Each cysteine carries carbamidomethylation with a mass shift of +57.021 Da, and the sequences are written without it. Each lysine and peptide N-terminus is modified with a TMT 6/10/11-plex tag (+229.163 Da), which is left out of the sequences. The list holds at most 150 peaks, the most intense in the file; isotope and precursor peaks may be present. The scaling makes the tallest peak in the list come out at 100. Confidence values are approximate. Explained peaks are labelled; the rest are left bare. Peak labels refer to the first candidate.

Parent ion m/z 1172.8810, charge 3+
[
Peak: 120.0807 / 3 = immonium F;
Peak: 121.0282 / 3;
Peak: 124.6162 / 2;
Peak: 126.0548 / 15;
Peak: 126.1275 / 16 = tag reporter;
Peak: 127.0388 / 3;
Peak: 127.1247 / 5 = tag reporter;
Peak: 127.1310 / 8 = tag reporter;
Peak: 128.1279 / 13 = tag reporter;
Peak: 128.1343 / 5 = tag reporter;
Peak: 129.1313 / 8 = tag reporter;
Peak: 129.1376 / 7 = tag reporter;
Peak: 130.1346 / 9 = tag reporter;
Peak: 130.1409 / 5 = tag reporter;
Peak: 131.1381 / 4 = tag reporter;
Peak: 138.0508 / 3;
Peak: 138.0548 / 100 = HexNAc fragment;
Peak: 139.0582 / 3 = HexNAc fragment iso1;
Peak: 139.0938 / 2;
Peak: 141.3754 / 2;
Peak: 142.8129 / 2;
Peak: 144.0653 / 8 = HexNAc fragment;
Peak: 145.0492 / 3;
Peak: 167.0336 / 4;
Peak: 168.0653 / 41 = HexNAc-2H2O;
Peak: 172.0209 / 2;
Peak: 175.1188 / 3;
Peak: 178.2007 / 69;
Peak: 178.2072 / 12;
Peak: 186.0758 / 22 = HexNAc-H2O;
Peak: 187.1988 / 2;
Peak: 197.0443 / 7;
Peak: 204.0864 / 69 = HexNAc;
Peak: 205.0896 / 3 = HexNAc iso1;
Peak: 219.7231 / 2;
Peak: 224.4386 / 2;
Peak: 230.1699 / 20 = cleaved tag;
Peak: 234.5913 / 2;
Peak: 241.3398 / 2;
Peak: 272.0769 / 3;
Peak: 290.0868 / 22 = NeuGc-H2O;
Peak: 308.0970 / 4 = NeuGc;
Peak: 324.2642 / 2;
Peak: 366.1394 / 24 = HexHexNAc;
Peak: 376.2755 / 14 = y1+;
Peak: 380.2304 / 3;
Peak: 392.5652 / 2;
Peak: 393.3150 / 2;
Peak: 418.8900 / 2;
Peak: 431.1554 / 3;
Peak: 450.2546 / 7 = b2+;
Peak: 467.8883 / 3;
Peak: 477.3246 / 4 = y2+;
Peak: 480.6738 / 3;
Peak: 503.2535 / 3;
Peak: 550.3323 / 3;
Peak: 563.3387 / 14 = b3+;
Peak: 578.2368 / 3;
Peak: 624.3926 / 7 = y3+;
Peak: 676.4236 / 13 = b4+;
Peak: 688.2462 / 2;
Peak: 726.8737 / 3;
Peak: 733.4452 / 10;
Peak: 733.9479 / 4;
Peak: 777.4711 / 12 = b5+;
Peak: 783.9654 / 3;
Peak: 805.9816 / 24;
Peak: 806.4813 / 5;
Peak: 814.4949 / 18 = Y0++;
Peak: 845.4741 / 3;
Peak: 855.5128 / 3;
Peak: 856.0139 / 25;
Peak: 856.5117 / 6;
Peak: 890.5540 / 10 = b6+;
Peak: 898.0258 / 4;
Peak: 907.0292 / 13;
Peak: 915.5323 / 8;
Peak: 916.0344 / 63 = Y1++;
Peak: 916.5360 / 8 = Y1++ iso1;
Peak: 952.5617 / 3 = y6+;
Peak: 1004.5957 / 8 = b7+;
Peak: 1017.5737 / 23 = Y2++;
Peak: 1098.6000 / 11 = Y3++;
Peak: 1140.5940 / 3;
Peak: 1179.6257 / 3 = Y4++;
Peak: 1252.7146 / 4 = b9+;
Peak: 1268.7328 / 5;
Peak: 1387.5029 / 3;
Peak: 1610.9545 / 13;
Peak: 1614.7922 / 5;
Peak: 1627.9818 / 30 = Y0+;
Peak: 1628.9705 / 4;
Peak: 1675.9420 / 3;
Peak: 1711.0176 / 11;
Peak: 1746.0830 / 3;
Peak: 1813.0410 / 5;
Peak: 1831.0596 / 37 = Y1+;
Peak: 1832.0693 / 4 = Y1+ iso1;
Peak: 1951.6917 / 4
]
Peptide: GYLLTLN[Glycan:HexNAc3Hex6NeuGc1]FTK
Probability correct: 90%
PTMs: an N-glycan of composition HexNAc3Hex6NeuGc1 on N7 | Formula: C143[13C]8H244N18[15N]2O73 | Calculated monoisotopic mass: 3515.6205 Da | Mass error: +0.2 ppm | Share of listed intensity explained: 67% | Backbone bonds with an ion: 8 of 9 | Neutral mass: 3515.621 Da | Stretches of unproven order: G1-Y2

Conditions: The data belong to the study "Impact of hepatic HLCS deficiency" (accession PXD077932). Taxonomy: Mus musculus. The peptides come from proteins digested with trypsin. Acquisition: HCD on Orbitrap Fusion Lumos.